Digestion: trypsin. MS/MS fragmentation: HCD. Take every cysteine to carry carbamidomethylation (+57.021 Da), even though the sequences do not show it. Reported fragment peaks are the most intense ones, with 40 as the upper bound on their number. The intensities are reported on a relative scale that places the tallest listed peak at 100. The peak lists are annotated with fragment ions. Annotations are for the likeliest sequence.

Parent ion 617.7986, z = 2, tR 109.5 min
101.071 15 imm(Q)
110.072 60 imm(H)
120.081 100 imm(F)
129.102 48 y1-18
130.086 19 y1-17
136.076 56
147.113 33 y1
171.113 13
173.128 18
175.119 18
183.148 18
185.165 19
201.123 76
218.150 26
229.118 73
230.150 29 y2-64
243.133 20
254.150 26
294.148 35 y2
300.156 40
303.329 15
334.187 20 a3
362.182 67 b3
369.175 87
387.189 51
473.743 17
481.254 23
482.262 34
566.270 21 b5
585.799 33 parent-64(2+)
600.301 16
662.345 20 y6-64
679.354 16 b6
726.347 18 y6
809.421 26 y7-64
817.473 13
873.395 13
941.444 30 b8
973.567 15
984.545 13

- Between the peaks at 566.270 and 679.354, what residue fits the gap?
  The gap amounts to 113.084; the matching residue is leucine or isoleucine (L/I) at residue mass 113.084.

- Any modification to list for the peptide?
  Yes, this peptide carries cyclisation to pyroglutamate on the N-terminus and oxidation on M9.

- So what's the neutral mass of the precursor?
  A neutral mass of 1233.583 Da follows from (m/z − 1.00728) × 2.

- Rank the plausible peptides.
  {"[-17.0265]-QLHFGLFDM[+15.9949]K": "high"}

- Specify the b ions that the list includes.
  b3, b5, b6 and b8.